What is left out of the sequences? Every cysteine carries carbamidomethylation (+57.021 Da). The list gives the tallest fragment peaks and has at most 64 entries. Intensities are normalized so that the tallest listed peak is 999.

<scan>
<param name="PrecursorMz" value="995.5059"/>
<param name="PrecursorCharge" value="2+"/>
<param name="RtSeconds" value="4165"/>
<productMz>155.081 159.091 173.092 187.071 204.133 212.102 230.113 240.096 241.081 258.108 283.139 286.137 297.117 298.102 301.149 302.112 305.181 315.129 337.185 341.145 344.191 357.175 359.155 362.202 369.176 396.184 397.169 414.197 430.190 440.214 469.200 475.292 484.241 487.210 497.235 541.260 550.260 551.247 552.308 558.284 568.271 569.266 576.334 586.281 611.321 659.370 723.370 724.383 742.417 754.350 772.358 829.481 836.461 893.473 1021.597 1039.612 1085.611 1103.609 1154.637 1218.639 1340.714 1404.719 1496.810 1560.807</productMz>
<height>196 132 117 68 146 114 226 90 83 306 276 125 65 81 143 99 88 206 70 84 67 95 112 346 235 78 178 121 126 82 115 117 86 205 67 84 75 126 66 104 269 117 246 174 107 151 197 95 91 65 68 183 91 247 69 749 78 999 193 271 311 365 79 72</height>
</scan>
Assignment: ATQEGVWDPLGLM[Oxidation]TLGTGK - 99%
Error: +4.8 ppm
Bonds covered: 13 of 18
Precursor neutral mass: 1988.997 Da
Order not fixed by the main ion series: A1-T2, P9-L10, G11-L12, T14-L15, G18-K19
Ion assignments:
1103.609 y11
1039.612 y11-CH4SO
1404.719 y13
362.202 y4
1340.714 y13-CH4SO
258.108 internal QE
283.139 b3-H2O
1218.639 y12
568.271 b6-H2O
893.473 y9
576.334 y6
230.113 internal TQ
315.129 internal QEG
487.210 b5
723.370 y7
155.081 b2-H2O
1154.637 y12-CH4SO
829.481 y9-CH4SO
586.281 b6
659.370 y7-CH4SO
204.133 y2
301.149 b3
159.091 immonium W
430.190 b4
286.137 internal EGV
414.197 internal QEGV
173.092 b2
469.200 b5-H2O
212.102 internal TQ-H2O
359.155 internal TQE
558.284 a6
302.112 internal WD
240.096 internal QE-H2O
305.181 y3
341.145 internal TQE-H2O
1496.810 y15-CH4SO
1560.807 y15
187.071 internal EG
772.358 b7
344.191 y4-H2O
552.308 y11^2+
754.350 b7-H2O
297.117 internal QEG-H2O

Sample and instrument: Derived from Phaeodactylum tricornutum. Conditions of this sample: material: cells. enzyme=trypsin. The instrument was Q Exactive Plus.